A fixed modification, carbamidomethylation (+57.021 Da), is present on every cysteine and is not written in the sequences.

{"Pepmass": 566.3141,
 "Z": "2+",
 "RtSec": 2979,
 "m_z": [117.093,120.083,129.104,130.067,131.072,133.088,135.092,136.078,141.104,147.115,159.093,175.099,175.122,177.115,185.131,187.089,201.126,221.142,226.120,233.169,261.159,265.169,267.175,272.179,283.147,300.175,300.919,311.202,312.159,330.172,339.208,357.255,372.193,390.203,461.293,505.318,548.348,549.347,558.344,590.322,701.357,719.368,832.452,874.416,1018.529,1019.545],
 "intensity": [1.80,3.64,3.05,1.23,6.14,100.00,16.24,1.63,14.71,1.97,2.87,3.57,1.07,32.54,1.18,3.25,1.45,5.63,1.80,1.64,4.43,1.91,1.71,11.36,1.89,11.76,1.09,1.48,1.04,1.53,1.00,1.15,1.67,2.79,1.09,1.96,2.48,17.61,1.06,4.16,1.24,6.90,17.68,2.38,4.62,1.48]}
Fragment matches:
147.12: y1
261.16: y2
390.20: y3
590.32: y5
719.37: y6
832.45: y7
1018.53: y8
300.18: b2
129.10: y1-H2O
372.19: y3-H2O
701.36: y6-H2O
272.18: a2
312.16: internal LES-H2O
330.17: internal LES
159.09: W immonium
Rank 1: IWLESIENK
How sure: confident, 99%
Lower-ranked matches: none close
Mods: none
Formula: C52H82N12O16
Calculated monoisotopic mass: 1130.5972 Da
Precursor mass error: +14.5 ppm
Matched intensity: 25%
Cleavages seen: 7 of 8
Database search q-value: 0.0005
Taxon: Carnobacterium maltaromaticum
Observed mass: 1130.614 Da
Order not fixed by the main ion series: S5-I6

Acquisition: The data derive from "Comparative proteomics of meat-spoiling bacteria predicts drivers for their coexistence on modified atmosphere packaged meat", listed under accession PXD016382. Enzyme: trypsin. Spectra were recorded on Q Exactive HF-X using HCD fragmentation.